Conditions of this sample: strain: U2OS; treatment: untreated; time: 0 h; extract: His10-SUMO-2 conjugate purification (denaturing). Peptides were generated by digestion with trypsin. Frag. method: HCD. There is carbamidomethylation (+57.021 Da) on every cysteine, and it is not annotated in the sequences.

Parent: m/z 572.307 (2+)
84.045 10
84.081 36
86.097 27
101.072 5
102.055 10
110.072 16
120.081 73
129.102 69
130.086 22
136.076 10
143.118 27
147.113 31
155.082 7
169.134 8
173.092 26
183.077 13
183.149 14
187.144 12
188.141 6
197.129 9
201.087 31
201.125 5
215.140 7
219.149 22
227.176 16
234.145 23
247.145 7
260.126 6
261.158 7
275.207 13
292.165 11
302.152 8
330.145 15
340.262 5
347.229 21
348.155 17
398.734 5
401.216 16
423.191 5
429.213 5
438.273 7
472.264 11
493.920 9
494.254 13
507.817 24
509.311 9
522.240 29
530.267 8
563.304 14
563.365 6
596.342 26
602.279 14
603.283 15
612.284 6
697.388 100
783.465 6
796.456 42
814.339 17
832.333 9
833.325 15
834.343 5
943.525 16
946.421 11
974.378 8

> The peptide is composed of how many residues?
10 residues.

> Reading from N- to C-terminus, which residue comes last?
The residue is lysine (K).

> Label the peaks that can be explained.
y1 +K 147.113; y2 +K 275.207; y3 +Y 438.273; y4 +A 509.311; y5 +S 596.342; y6 +T 697.388; y7 +V 796.456; y7^2 398.734; y8 +F 943.525; y8^2 472.264; b2 +EA 201.087; b3 +F 348.155; y1-H2O 129.102; y1-NH3 130.086; b2-H2O 183.077; b3-H2O 330.145; b4-H2O 429.213; b5-H2O 530.267; a1 102.055; a2 173.092; prec-H2O^2 563.304; int. VT 201.125; int. FV-CO 219.149; int. FV 247.145; int. TSA 260.126; int. YK 292.165; E-H2O immonium 84.045; K-NH3 immonium 84.081; F immonium 120.081; Y immonium 136.076

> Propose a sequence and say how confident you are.
EAFVTSAYKK
Match confidence: 0.99

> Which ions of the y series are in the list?
y1, y2, y3, y4, y5, y6, y7 and y8.

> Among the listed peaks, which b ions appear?
b2 and b3.